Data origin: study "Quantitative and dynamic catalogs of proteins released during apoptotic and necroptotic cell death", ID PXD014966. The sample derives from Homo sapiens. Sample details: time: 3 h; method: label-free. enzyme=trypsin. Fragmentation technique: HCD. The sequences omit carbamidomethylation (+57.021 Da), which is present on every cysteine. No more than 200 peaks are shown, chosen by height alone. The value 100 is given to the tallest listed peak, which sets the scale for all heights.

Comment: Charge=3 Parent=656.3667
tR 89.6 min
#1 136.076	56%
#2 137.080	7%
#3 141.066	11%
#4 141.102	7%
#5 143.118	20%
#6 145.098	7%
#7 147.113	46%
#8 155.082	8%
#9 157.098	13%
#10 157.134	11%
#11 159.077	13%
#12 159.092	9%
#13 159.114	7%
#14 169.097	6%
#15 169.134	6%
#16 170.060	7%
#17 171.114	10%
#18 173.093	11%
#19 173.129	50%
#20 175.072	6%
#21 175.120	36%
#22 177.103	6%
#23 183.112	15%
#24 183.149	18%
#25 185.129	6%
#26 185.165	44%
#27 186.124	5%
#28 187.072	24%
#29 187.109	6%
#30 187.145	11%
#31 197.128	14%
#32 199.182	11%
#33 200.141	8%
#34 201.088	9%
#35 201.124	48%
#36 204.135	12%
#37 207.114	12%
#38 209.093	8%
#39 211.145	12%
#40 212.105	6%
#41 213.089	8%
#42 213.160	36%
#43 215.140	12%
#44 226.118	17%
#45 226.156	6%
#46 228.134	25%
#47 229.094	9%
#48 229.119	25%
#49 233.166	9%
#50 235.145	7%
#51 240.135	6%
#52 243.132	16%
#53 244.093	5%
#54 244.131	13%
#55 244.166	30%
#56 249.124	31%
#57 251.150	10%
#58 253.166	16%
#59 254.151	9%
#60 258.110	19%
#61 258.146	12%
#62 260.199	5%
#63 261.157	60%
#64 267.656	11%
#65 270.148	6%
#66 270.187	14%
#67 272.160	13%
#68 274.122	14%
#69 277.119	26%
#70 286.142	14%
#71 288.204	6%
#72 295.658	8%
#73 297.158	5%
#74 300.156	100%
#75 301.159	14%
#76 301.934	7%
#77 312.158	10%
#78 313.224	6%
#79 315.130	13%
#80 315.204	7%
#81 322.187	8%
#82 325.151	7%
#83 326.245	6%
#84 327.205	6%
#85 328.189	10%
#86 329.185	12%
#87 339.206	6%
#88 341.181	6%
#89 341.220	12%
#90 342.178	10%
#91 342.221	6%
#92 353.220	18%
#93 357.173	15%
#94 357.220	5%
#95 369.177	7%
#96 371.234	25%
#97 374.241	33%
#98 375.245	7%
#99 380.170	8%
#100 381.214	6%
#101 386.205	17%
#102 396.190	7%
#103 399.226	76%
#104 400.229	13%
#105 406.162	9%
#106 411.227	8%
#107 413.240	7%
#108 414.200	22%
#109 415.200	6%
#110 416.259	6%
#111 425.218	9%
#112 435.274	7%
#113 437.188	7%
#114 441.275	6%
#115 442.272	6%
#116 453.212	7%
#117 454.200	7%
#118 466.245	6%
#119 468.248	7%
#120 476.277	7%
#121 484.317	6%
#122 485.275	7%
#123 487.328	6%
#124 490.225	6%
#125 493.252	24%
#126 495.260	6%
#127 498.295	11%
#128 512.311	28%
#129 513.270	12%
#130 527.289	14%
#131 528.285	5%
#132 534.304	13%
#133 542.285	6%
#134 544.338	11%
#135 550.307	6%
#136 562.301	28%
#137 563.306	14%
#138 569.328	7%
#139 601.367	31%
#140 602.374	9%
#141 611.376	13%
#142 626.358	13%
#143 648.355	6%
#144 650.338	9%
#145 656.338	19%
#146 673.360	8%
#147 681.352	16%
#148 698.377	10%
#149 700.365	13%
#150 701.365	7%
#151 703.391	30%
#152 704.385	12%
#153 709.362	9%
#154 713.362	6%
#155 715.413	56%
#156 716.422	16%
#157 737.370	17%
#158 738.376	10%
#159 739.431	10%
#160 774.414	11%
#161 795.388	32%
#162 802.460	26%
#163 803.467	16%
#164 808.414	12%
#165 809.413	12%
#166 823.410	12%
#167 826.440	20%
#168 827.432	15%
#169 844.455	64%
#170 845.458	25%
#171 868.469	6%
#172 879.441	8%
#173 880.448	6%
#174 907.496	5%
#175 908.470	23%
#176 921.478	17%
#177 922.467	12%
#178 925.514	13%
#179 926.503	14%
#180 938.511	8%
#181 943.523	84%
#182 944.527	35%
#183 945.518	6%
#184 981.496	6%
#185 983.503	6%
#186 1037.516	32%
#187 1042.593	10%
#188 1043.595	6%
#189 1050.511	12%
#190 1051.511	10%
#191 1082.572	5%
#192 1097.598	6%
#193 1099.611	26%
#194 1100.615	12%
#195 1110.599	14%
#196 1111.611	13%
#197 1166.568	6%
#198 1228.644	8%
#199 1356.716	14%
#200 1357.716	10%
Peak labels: y1 +K 147.11 | y2 +N 261.16 | y3 +I 374.24 | y4 +I 487.33 | y4^2 244.17 | y6 +GG 601.37 | y7 +N 715.41 | y8 +E 844.46 | y9 +V 943.52 | y10 +V 1042.59 | y11 +G 1099.61 | y11^2 550.31 | y14 +GAE 1356.72 | b2 +AD 187.07 | b3 +L 300.16 | b4 +V 399.23 | b5 +I 512.31 | b6 +V 611.38 | b8 +GA 739.43 | y2-17 244.13 | y8-18 826.44 | y8-17 827.43 | y9-17 926.50 | b4-18 381.21 | b10-18 907.50 | a2 159.08 | a3 272.16 | a5 484.32 | int(VGA) 228.13 | int(NGG) 229.09 | int(GAE) 258.11 | int(EGV) 286.14 | int(GAEG) 315.13 | int(LVI) 326.25 | int(DLV) 328.19 | int(IIN) 341.22 | int(NGGI) 342.18 | int(DLVI) 441.28 | b3 isotope 301.16 | int(IIN) isotope 342.22 | y3 isotope 375.25 | b4 isotope 400.23 | y6 isotope 602.37 | y7 isotope 716.42 | y8 isotope 845.46 | y9 isotope 944.53 | y10 isotope 1043.60 | y11 isotope 1100.62 | y14 isotope 1357.72
Proposed peptide: ADLVIVGAEGVVENGGIINK (secure)
Bond coverage: 16 of 19 | Species: Homo sapiens
Probable co-eluting peptide: FEELNMDLFR (2+, m/z 657.31): y1 175.12 | b2 277.12 | y2 322.19 | b3 406.16 | y3 435.27 | y6 795.39 | y7 908.47 | y8 1037.52